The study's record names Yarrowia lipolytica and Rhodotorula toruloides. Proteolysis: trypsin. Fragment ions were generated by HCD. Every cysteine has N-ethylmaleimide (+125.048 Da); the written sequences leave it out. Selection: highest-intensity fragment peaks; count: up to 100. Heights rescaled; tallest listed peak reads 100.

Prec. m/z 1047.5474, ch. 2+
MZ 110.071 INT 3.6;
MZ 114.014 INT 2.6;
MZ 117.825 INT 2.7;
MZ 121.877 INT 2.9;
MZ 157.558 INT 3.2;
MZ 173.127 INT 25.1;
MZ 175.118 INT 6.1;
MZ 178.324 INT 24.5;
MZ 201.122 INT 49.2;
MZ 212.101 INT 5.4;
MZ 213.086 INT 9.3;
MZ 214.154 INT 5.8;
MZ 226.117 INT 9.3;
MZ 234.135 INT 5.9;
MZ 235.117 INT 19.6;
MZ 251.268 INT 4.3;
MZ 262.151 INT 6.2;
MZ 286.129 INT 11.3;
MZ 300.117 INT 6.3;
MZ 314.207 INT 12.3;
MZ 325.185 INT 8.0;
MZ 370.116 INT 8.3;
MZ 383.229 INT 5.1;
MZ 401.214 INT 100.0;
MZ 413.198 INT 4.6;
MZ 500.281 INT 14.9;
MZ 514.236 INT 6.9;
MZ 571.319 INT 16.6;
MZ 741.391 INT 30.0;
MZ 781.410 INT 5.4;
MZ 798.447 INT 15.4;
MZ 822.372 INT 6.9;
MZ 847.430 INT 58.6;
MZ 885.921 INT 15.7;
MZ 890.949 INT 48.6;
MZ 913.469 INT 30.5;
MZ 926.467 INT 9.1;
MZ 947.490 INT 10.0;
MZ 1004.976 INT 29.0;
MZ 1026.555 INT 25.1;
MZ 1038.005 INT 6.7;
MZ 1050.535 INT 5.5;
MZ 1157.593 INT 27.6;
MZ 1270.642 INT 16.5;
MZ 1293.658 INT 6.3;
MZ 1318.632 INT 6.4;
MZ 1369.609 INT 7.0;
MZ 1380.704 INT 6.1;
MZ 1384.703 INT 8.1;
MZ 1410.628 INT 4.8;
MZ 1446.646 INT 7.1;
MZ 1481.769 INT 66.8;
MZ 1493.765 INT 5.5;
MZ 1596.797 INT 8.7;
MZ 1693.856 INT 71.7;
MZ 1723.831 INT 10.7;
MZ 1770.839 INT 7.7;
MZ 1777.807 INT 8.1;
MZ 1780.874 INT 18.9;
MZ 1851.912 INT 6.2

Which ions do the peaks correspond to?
{"a2": 173.127, "y1": 175.118, "b2": 201.122, "int(PN)": 212.101, "int(PD)": 213.086, "int(SPD)": 300.117, "b3": 314.207, "int(PNL)": 325.185, "b4-H2O": 383.229, "y3": 401.214, "y4": 500.281, "y5": 571.319, "y13^2": 741.391, "y7-NH3": 781.410, "y7": 798.447, "y15^2": 847.430, "y16^2": 890.949, "y8": 913.469, "y17^2": 947.490, "y9": 1026.555, "b10-H2O": 1050.535, "y10": 1157.593, "y13": 1481.769, "y14": 1596.797, "b16": 1693.856, "y16": 1780.874}

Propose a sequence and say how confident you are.
1) TVISPDPNLMIDQVAVPER | 99%

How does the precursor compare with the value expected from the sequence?
By calculation the m/z is 1047.5486, which means an error of -1.2 ppm.